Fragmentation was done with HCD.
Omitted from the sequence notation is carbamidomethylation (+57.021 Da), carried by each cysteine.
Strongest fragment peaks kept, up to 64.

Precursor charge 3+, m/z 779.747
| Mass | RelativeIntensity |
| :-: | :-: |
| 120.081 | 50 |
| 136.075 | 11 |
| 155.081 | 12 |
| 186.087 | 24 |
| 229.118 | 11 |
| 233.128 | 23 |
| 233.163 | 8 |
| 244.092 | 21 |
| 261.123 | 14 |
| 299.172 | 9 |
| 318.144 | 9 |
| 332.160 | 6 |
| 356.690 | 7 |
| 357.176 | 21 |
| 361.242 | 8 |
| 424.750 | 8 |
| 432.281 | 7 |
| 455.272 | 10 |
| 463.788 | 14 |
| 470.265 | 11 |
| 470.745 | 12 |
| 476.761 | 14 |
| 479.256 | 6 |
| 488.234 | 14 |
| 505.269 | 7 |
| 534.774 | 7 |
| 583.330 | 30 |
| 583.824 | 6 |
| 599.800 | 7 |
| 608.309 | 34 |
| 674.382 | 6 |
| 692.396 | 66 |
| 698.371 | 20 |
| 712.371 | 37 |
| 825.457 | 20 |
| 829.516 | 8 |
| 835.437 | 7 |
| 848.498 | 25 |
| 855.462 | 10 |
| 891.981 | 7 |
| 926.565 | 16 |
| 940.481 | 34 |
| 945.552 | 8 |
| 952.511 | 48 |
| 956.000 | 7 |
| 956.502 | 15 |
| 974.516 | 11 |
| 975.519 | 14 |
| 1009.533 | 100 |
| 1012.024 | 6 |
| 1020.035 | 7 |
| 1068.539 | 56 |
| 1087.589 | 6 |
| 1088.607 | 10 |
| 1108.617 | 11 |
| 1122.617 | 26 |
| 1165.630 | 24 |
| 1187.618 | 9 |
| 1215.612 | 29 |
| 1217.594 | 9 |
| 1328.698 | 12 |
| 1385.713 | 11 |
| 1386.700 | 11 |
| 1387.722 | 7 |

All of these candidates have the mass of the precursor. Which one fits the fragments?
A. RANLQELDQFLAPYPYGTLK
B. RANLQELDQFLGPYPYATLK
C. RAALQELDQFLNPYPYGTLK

The answer is B. A count of matched b and y ions gives 16 for A, 22 for B and 3 for C.

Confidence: very strong
Peak annotations:
- 361.242: y_3
- 432.281: y_4
- 692.396: y_6
- 855.462: y_7
- 952.511: y_8
- 476.761: y_8^2
- 1009.533: y_9
- 505.269: y_9^2
- 1122.617: y_10
- 455.272: b_4
- 583.330: b_5
- 712.371: b_6
- 356.690: b_6^2
- 825.457: b_7
- 940.481: b_8
- 470.745: b_8^2
- 1068.539: b_9
- 534.774: b_9^2
- 1215.612: b_10
- 608.309: b_10^2
- 1328.698: b_11
- 1385.713: b_12
- 674.382: y_6-H2O
- 599.800: b_10-NH3^2
- 1187.618: a_10
- 155.081: internal GP
- 186.087: internal AN
- 229.118: internal LD
- 233.128: internal PY-CO
- 244.092: internal DQ
- 261.123: internal PY
- 299.172: internal ANL
- 318.144: internal GPY
- 332.160: internal PYA
- 357.176: internal LDQ
- 120.081: imm F
- 136.075: imm Y